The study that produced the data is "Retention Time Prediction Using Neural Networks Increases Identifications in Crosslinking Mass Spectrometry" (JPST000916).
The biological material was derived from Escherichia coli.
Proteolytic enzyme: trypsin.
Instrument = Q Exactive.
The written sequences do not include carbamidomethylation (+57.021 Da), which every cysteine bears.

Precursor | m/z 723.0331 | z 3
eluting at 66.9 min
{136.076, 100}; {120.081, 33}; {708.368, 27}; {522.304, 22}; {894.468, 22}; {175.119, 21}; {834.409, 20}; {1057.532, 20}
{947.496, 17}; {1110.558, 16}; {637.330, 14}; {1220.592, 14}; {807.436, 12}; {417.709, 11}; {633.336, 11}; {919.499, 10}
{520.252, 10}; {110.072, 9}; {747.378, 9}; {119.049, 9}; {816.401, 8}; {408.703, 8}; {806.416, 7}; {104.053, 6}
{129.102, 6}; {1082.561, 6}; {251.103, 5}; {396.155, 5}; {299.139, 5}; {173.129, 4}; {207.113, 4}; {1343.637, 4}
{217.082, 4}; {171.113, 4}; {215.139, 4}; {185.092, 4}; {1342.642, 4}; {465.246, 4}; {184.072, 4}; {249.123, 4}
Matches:
1. RDFTINSLYYSVADFTVR (confidence 99%)
Elemental formula: C99H147N25O30; Mass error: +1.3 ppm; Share of listed intensity explained: 88%; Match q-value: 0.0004; Protein: Poly(A) polymerase I (pcnB, P0ABF3); Order not shown by the fragments: R1-T4, F15-V17
Annotation: immonium F 120.081, immonium Y 136.076, internal VA 171.113, y1 175.119, internal TI 215.139, internal FT 249.123, internal YS 251.103, b7-H2O(2+) 408.703, b7(2+) 417.709, b8-H2O(2+) 465.246, b4 520.252, y4 522.304, b5 633.336, y5 637.330, y6 708.368, b6 747.378, a7 806.416, y7 807.436, b7-H2O 816.401, b7 834.409, y8 894.468, a8 919.499, b8 947.496, y9 1057.532, a9 1082.561, b9 1110.558, y10 1220.592, b11-H2O 1342.642, b11-NH3 1343.637